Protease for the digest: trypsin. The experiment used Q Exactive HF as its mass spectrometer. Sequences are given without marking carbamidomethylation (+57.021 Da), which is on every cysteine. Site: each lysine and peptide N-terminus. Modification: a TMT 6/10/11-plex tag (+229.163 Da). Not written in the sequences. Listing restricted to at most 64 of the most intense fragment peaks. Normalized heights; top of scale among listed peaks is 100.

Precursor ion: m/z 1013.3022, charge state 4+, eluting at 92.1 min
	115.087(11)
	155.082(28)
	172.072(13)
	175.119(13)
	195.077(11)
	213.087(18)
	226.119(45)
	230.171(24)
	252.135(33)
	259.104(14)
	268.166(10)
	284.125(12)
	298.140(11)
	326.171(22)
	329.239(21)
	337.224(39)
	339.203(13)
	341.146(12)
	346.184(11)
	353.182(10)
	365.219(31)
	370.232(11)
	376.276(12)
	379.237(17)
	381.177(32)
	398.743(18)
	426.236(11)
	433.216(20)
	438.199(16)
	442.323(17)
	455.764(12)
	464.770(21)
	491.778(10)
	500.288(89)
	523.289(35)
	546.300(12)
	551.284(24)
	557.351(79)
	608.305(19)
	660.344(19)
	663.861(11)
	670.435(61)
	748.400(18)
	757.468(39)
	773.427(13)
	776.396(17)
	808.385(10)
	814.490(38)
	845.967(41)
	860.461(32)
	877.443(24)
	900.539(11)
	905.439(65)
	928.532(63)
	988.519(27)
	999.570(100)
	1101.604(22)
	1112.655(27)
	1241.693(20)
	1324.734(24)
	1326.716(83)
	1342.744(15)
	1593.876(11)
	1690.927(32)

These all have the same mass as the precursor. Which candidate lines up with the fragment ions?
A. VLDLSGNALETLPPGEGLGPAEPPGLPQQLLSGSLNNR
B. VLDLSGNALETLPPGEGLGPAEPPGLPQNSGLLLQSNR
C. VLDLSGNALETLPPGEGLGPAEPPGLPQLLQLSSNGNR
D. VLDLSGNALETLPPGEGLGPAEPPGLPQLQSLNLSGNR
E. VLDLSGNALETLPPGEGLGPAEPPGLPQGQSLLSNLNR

D

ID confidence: very strong
Identified fragments: 155.082 int(PG); 172.072 int(GN); 175.119 y(1); 226.119 int(PQ); 230.171 cleaved tag; 252.135 int(PPG); 259.104 int(SGN); 268.166 int(LGP); 284.125 int(PGE); 298.140 int(PAE); 329.239 b(1); 339.203 int(LPQ); 341.146 int(PGEG); 346.184 y(3); 365.219 int(LPPG); 381.177 int(PPGE); 433.216 y(4); 438.199 int(PPGEG); 442.323 b(2); 546.300 y(5); 551.284 int(PPGEGL); 557.351 b(3); 660.344 y(6); 663.861 y(12)^2+; 670.435 b(4); 757.468 b(5); 773.427 y(7); 814.490 b(6); 845.967 y(16)^2+; 860.461 y(8); 900.539 a(7); 928.532 b(7); 988.519 y(9); 999.570 b(8); 1101.604 y(10); 1112.655 b(9); 1241.693 b(10); 1324.734 b(11)-18; 1326.716 y(12); 1342.744 b(11); 1593.876 y(15); 1690.927 y(16)